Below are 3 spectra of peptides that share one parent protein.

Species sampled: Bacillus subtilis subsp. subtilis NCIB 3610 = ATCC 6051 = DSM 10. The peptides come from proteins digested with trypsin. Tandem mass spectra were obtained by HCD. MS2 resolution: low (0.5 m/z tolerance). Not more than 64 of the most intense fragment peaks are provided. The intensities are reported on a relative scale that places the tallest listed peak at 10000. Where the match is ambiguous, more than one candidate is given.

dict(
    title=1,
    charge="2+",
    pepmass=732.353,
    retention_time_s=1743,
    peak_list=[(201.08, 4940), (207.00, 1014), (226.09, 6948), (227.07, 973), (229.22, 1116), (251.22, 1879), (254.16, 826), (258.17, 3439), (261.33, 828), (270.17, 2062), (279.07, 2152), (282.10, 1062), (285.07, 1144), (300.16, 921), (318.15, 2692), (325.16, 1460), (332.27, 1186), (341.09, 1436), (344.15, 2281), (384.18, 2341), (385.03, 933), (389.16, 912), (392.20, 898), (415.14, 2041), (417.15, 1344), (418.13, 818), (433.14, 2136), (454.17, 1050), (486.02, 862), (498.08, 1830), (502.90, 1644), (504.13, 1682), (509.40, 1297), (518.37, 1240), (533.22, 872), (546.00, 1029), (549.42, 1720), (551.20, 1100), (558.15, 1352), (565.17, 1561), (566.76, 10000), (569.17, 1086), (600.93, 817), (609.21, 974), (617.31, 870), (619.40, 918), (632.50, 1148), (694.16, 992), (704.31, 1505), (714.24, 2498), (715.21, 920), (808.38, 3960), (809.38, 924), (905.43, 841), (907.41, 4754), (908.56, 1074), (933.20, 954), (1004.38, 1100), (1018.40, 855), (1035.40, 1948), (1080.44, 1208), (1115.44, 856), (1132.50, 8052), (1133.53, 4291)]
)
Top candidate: EAMPQVNEFRDK, confident, 99%
Peak identities:
201.08: b2
454.17: y7^2
518.37: y8^2
565.17: y4
566.76: y9^2
632.50: y10^2
694.16: y5
808.38: y6
809.38: y6 isotope
907.41: y7
908.56: y7 isotope
1018.40: y8-17 or a9
1035.40: y8
1132.50: y9
1133.53: y9 isotope

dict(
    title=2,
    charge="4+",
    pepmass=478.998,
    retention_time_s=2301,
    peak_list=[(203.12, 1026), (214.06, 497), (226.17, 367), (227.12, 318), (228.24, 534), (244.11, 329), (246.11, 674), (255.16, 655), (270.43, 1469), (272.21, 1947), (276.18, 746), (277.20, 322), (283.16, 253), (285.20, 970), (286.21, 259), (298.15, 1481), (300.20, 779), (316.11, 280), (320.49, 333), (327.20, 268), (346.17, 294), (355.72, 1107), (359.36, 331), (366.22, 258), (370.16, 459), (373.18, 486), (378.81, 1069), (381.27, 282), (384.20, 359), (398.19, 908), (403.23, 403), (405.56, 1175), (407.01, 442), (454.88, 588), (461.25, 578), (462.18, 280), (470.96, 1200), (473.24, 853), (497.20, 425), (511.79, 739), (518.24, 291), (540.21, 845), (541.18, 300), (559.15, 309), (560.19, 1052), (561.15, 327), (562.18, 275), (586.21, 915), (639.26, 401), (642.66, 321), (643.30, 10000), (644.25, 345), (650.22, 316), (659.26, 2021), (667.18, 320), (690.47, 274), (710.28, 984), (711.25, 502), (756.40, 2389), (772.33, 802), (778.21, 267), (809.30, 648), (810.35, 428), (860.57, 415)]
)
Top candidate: DKYQDQLNVVAVHMPR, confident, 99%
Peak identities:
244.11: b2
272.21: y2
355.72: y6^2
403.23: y3
407.01: b3
511.79: y9^2
540.21: y4
541.18: y4 isotope
639.26: y5
650.22: b5
710.28: y6
711.25: y6 isotope
778.21: b6
809.30: y7
810.35: y7 isotope

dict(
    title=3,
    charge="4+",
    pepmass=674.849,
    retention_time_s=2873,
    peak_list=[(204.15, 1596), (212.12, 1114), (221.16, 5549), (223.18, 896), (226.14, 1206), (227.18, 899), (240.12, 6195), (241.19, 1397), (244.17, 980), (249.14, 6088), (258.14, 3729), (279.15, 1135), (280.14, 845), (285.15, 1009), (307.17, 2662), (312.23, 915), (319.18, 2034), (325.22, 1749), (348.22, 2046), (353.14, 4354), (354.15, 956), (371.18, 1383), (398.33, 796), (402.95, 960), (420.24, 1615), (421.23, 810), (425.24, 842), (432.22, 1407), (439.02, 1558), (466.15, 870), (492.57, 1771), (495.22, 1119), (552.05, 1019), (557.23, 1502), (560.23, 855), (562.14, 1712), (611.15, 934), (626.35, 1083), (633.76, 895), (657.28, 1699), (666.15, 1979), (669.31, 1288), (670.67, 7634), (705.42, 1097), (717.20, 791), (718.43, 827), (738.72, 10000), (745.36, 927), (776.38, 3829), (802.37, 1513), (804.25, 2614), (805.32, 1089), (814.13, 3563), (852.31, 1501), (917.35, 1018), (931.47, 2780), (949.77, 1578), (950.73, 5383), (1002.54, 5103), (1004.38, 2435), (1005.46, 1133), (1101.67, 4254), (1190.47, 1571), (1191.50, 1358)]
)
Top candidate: EQLIGEKPTLIHFWSISC(+57.02)HLC(+57.02)K, confident, 99%
Peak identities:
240.12: b2-18
258.14: b2
279.15: y4^2
307.17: y2
353.14: b3-18
354.15: b3-18 isotope
371.18: b3
420.24: y3
492.57: y11^3
557.23: y4
669.31: y10^2
670.67: precursor-18^4
717.20: y5
738.72: y18^3
776.38: y19^3
804.25: y6
805.32: y6 isotope
814.13: y20^3
917.35: y7
1004.38: y8
1005.46: y8 isotope
1190.47: y9
1191.50: y9 isotope

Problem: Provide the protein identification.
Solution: Thiol-disulfide oxidoreductase YkuV (ykuV, O31699).

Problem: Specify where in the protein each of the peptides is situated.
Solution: EQLIGEKPTLIHFWSISCHLCK (24-45), EAMPQVNEFRDK (46-57), DKYQDQLNVVAVHMPR (56-71).

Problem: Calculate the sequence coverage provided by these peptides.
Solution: covered=48; length=148 residues; coverage=32%